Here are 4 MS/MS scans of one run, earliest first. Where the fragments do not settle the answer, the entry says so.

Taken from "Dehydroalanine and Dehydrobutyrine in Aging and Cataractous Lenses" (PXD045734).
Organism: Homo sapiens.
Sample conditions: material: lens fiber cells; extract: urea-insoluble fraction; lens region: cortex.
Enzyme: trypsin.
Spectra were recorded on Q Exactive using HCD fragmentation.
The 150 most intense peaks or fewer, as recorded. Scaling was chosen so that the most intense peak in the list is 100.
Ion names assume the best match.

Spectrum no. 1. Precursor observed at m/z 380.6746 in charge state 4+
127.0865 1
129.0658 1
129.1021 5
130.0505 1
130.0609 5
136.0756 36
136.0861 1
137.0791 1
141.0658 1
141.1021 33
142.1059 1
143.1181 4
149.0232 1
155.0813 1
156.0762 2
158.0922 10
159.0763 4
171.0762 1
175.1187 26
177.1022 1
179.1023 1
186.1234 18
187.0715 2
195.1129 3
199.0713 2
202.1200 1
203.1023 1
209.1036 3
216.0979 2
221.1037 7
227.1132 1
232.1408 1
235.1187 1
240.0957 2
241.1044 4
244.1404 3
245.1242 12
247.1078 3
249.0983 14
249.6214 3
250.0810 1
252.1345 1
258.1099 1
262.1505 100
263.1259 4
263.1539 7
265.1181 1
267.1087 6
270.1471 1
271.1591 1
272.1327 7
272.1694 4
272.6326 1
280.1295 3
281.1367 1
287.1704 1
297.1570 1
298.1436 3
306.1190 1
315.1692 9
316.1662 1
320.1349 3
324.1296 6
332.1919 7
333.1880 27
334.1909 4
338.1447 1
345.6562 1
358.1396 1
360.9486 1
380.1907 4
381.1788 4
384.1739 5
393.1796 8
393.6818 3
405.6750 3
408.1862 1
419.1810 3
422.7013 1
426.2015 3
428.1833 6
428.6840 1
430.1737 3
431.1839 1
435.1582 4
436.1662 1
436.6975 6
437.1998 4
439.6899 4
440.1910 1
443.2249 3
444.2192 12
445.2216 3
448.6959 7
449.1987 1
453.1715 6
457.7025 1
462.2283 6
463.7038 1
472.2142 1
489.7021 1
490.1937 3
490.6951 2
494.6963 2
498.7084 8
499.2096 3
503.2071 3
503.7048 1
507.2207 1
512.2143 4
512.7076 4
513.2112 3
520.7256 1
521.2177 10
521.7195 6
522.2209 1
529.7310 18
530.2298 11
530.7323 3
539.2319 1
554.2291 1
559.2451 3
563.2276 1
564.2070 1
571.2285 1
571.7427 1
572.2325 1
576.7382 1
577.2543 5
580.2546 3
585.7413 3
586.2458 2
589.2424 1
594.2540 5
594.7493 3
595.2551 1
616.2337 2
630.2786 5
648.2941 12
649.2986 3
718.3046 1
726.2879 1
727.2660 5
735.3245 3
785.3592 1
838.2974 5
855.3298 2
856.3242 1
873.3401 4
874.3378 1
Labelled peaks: 175.1187 (y1 +R) | 262.1505 (y2 +S) | 333.1880 (y3 +A) | 462.2283 (y4 +E) | 577.2543 (y5 +D) | 648.2941 (y6 +A) | 785.3592 (y7 +H) | 393.1796 (y7^2) | 457.7025 (y8^2 +E) | 539.2319 (y9^2 +Y) | 186.1234 (b1 +(cam)-K) | 315.1692 (b2 +E) | 443.2249 (b3 +Q) | 735.3245 (b5 +YE) | 436.6975 (b6^2 +H) | 472.2142 (b7^2 +A) | 529.7310 (b8^2 +D) | 594.2540 (b9^2 +E) | 158.0922 (y1-17) | 244.1404 (y2-18) | 245.1242 (y2-17) | 444.2192 (y4-18) | 559.2451 (y5-18) | 280.1295 (y5-18^2) | 630.2786 (y6-18) | 384.1739 (y7-18^2) | 448.6959 (y8-18^2) | 297.1570 (b2-18) | 426.2015 (b3-17) | 718.3046 (b5-17) | 428.1833 (b6-17^2) | 463.7038 (b7-17^2) | 520.7256 (b8-18^2) | 521.2177 (b8-17^2) | 585.7413 (b9-17^2) | 287.1704 (a2) | 141.0658 (AS-18 internal) | 159.0763 (AS internal) | 187.0715 (AD internal) | 209.1036 (HA internal) | 240.0957 (EQ-18 internal) | 249.0983 (EH-18 internal) | 258.1099 (EQ internal) | 267.1087 (EH internal) | 320.1349 (EHA-18 internal) | 324.1296 (HAD internal) | 338.1447 (EHA internal) | 430.1737 (YEH internal) | 453.1715 (EHAD internal) | 136.0756 (imm(Y)) | 137.0791 (imm(Y) 13C) | 263.1539 (y2 13C) | 334.1909 (y3 13C) | 393.6818 (y7^2 13C) | 428.6840 (b6-17^2 13C) | 437.1998 (b6^2 13C) | 445.2216 (y4-18 13C) | 449.1987 (y8-18^2 13C) | 521.7195 (b8-17^2 13C) | 522.2209 (b8-17^2 13C2) | 530.2298 (b8^2 13C) | 530.7323 (b8^2 13C2) | 586.2458 (b9-17^2 13C) | 649.2986 (y6 13C)
Best hit: (cam)-KEQYEHADEASR (favoured, 80%)

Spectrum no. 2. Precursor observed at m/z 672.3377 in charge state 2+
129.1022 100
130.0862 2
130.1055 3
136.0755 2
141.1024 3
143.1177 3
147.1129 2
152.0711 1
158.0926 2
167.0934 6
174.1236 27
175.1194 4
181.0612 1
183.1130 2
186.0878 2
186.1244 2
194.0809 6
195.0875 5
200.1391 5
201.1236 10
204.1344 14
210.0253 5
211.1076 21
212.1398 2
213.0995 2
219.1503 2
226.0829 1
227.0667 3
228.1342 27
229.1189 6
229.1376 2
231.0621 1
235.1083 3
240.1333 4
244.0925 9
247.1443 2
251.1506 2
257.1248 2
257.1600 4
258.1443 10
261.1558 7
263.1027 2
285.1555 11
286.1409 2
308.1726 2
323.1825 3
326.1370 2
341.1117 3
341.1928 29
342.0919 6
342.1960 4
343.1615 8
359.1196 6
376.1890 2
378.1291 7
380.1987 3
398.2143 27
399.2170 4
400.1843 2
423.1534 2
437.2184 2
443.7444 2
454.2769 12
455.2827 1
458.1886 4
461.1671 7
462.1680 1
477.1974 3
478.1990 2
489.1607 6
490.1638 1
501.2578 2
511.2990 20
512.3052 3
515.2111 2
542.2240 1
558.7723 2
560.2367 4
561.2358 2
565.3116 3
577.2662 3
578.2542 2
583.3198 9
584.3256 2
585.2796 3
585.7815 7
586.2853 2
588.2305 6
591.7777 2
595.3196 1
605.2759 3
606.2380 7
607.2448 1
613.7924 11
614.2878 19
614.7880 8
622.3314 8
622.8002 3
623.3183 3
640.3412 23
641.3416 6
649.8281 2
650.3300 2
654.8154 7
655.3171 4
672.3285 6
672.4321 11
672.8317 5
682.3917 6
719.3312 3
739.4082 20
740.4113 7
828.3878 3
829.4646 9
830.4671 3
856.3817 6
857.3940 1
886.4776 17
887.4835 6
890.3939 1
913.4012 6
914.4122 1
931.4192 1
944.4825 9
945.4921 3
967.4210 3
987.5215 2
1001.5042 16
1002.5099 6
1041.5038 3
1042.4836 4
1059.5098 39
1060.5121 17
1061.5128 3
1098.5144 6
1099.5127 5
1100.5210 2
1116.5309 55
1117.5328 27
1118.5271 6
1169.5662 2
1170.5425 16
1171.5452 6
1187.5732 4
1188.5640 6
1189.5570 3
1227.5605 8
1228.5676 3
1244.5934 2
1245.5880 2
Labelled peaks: no assignments
Best hit: no peptide assigned

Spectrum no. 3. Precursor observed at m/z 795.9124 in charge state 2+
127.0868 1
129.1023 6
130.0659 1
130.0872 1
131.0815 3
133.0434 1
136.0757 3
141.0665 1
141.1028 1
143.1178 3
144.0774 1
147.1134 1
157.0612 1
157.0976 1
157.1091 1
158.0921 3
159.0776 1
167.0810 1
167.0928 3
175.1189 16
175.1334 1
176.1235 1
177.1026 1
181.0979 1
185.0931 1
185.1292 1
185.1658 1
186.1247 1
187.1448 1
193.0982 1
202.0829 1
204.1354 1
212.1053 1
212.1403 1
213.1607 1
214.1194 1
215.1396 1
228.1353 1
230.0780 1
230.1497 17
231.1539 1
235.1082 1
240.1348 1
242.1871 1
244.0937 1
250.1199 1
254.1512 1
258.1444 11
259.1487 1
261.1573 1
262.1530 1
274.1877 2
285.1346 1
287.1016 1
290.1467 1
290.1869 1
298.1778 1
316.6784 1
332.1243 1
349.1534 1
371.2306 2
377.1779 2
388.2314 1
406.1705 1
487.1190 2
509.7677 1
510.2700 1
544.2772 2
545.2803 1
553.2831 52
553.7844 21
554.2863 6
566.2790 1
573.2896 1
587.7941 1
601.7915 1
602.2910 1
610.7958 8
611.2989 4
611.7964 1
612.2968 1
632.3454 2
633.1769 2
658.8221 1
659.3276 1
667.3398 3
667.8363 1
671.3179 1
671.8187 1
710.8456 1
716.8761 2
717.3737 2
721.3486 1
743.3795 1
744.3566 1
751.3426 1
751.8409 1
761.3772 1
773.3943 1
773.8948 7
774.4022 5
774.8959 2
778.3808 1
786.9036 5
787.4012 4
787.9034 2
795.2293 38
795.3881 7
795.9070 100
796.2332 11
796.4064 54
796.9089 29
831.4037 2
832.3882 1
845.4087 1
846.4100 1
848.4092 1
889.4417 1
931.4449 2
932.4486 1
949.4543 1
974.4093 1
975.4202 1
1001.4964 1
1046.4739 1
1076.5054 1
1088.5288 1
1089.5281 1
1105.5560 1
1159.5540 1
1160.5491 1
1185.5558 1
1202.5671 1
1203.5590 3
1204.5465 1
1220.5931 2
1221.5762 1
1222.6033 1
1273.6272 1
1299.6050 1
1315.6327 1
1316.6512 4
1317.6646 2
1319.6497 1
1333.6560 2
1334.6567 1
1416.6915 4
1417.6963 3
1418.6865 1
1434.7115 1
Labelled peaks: 175.1189 (y1 +R) | 290.1467 (y2 +D) | 377.1779 (y3 +S) | 632.3454 (y5 +VR) | 761.3772 (y6 +E) | 848.4092 (y7 +S) | 509.7677 (y9^2 +GI) | 1105.5560 (y10 +S) | 553.2831 (y10^2) | 1220.5931 (y11 +D) | 610.7958 (y11^2) | 1333.6560 (y12 +L) | 667.3398 (y12^2) | 716.8761 (y13^2 +V) | 159.0776 (b1 +(cam)-T) | 258.1444 (b2 +V) | 371.2306 (b3 +L) | 573.2896 (b5 +DS) | 743.3795 (b7 +GI) | 1416.6915 (b13) | 157.1091 (y1-18) | 158.0921 (y1-17) | 744.3566 (y6-17) | 831.4037 (y7-17) | 1001.4964 (y9-17) | 1088.5288 (y10-17) | 544.2772 (y10-18^2) | 1202.5671 (y11-18) | 1203.5590 (y11-17) | 601.7915 (y11-18^2) | 1316.6512 (y12-17) | 658.8221 (y12-17^2) | 240.1348 (b2-18) | 131.0815 (a1) | 230.1497 (a2) | 786.9036 (precursor-18^2) | 795.9070 (precursor^2) | 185.1658 (VL-28 internal) | 213.1607 (VL internal) | 176.1235 (y1 13C) | 231.1539 (a2 13C) | 259.1487 (b2 13C) | 510.2700 (y9^2 13C) | 553.7844 (y10^2 13C) | 554.2863 (y10^2 13C2) | 602.2910 (y11-18^2 13C) | 611.2989 (y11^2 13C) | 611.7964 (y11^2 13C2) | 612.2968 (y11^2 13C3) | 659.3276 (y12-17^2 13C) | 667.8363 (y12^2 13C) | 717.3737 (y13^2 13C) | 787.4012 (precursor-18^2 13C) | 787.9034 (precursor-18^2 13C2) | 796.4064 (precursor^2 13C) | 796.9089 (precursor^2 13C2) | 1089.5281 (y10-17 13C) | 1317.6646 (y12-17 13C) | 1334.6567 (y12 13C) | 1417.6963 (b13 13C)
Best hit: (cam)-TVLDSGISEVRSDR (probable, 90%)
Chemical formula: C64H111N21O26
Monoisotopic mass: 1589.8009 Da
Bond coverage: 11 of 13
Protein's organism: Homo sapiens

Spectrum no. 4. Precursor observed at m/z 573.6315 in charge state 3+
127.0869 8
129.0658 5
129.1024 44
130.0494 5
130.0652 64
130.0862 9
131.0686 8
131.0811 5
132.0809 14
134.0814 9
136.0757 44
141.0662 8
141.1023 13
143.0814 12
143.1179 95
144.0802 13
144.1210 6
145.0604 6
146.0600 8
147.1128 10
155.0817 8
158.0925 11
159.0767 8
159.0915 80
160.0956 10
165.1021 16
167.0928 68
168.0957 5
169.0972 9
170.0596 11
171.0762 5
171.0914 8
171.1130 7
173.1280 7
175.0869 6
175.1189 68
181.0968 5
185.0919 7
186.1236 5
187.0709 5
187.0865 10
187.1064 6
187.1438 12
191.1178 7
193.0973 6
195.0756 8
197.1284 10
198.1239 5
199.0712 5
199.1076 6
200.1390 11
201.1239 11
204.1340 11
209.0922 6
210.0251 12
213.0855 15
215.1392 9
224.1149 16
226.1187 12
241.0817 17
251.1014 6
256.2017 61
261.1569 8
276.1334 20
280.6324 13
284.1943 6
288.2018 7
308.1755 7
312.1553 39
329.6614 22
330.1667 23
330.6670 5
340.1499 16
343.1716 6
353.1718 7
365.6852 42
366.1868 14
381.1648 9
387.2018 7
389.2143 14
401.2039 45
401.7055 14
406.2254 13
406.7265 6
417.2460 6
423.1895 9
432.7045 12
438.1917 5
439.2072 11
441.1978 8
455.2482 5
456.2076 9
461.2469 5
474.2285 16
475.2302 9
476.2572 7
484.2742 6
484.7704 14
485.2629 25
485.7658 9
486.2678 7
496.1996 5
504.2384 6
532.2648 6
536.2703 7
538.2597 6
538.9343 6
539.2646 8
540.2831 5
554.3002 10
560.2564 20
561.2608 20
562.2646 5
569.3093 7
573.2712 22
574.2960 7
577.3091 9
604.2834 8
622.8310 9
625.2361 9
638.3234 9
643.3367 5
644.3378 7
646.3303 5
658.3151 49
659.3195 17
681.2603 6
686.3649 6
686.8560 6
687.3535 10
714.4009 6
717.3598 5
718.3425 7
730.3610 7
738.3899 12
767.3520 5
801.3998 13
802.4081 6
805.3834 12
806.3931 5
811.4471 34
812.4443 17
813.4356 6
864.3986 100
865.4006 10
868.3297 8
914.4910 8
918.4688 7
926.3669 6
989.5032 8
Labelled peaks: 175.1189 (y1 +R) | 389.2143 (y3 +VD) | 504.2384 (y4 +D) | 658.3151 (y6 +PG) | 329.6614 (y6^2) | 805.3834 (y7 +F) | 918.4688 (y8 +L) | 989.5032 (y9 +A) | 308.1755 (b2 +H(cam)L) | 560.2564 (b4 +DH) | 280.6324 (b4^2) | 330.1667 (b5^2 +V) | 730.3610 (b6 +A) | 365.6852 (b6^2) | 801.3998 (b7 +A) | 401.2039 (b7^2) | 914.4910 (b8 +L) | 158.0925 (y1-17) | 167.0928 (a1) | 532.2648 (a4) | 168.0957 (a1 13C) | 330.6670 (b5^2 13C) | 366.1868 (b6^2 13C) | 401.7055 (b7^2 13C) | 659.3195 (y6 13C) | 802.4081 (b7 13C) | 806.3931 (y7 13C)
Best hit: H(cam)LDHVAALFPGDVDR (uncertain, 40%) / (cam)-HLDHVAALFPGDVDR (outside chance, 15%) / HLDH(cam)VAALFPGDVDR (outside chance, 15%)